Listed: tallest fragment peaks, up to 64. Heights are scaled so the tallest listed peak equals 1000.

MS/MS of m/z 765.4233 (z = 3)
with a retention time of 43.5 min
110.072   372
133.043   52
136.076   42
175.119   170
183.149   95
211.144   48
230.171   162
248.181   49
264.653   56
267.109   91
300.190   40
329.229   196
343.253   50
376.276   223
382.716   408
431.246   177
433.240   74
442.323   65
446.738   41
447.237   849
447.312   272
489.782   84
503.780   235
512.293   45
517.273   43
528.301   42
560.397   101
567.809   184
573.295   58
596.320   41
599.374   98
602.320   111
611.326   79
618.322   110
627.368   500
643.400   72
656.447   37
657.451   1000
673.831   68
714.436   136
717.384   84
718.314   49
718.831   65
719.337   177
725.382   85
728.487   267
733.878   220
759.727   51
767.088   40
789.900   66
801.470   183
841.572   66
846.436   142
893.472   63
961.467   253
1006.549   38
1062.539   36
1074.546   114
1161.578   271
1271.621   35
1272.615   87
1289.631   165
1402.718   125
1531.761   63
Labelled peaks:
  447.312 y2
  376.276 y1
  801.470 b6
  230.171 cleaved tag
  714.436 b5
  560.397 y3
  643.400 b4
  442.323 b2
  133.043 imm. C(cam)
  343.253 b1
  656.447 y4-NH3
  1062.539 b8
Call: [TMT6plex]-IVSNASC[Carbamidomethyl]TTNC[Carbamidomethyl]LALLAK[TMT6plex]
Probability correct: 90%
Other possibilities: none in contention
Chemical formula: C92[13C]8H174N24[15N]2O30S2
Calculated mass: 2293.2540 Da
Backbone bonds with an ion: 9 of 16
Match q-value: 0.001
Species: Rattus norvegicus
Neutral mass: 2293.248 Da
Order not fixed by the main ion series: S3-N4, C7-T8, T9-L14
Another precursor seems to contribute: [TMT6plex]-SNPVHEIQSLDEVTNLDR, charge 3, m/z 765.73; its peaks: y1 175.119, b2 431.246, y4 517.273, b3 528.301, y5 618.322, b4 627.368, y6 717.384, y7 846.436, b6 893.472, b7 1006.549, y9 1074.546, y10 1161.578, y11 1289.631, y12 1402.718, y13 1531.761

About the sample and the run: Organism: Rattus norvegicus. Conditions of this sample: material: adenohypophysis; multiplexed conditions: negative control and GnRH (gonadorelin) treated. The peptides result from digestion with trypsin. The mass spectrometer used was Q Exactive HF, with HCD as the fragmentation method.